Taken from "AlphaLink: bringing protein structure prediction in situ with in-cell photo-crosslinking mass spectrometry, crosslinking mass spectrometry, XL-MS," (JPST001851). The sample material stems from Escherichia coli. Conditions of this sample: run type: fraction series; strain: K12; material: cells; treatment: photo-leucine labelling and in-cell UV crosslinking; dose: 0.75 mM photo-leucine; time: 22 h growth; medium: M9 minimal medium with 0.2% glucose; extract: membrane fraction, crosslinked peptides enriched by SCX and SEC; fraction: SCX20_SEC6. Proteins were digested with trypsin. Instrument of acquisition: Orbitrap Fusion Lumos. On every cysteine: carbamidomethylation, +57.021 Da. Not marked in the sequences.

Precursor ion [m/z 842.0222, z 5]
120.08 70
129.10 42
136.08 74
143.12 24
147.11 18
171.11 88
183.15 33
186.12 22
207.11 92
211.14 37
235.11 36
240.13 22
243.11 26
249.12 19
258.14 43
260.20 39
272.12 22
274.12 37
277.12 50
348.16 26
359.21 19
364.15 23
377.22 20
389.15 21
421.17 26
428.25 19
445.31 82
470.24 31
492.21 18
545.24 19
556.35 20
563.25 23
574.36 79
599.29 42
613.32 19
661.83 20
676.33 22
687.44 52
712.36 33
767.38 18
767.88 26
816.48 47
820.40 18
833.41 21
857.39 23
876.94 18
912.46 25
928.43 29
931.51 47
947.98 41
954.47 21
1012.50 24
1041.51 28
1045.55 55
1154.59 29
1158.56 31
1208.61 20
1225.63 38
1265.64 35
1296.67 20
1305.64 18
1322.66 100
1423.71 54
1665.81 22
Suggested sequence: IGSFEAALLAYVDRDHAPLMQEINQTGGYNDEIEGKLK (high)
PTMs: none; Chemical formula: C185H289N49O61S; Calculated monoisotopic mass: 4205.0739 Da; Precursor error: +0.2 ppm; Matched intensity: 78%; Cleavages seen: 17 of 37; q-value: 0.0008; Protein: ATP synthase subunit alpha (atpA, P0ABB2); Taxon: Escherichia coli; Measured neutral mass: 4205.075 Da
What each peak is: 147.11 -> y1+; 260.20 -> y2+; 445.31 -> y4+; 574.36 -> y5+; 687.44 -> y6+; 816.48 -> y7+; 931.51 -> y8+; 1045.55 -> y9+; 1208.61 -> y10+; 1265.64 -> y11+; 1322.66 -> y12+; 661.83 -> y12++; 1423.71 -> y13+; 712.36 -> y13++; 1665.81 -> y15+; 833.41 -> y15++; 954.47 -> y17++; 171.11 -> b2+; 258.14 -> b3+; 676.33 -> b7+; 129.10 -> y1-H2O+; 556.35 -> y5-H2O+; 1305.64 -> y12-NH3+; 767.38 -> y14-H2O++; 767.88 -> y14-NH3++; 240.13 -> b3-H2O+; 143.12 -> a2+; 183.15 -> int PL-CO; 186.12 -> int GK; 207.11 -> int SF-CO; 211.14 -> int PL; 235.11 -> int SF; 243.11 -> int NQ; 249.12 -> int FE-CO; 272.12 -> int EAA; 277.12 -> int FE; 348.16 -> int FEA; 364.15 -> int SFE; 389.15 -> int MQE; 421.17 -> int GSFE; 428.25 -> int IEGK; 470.24 -> int PLMQ; 599.29 -> int PLMQE; 120.08 -> Imm-F; 136.08 -> Imm-Y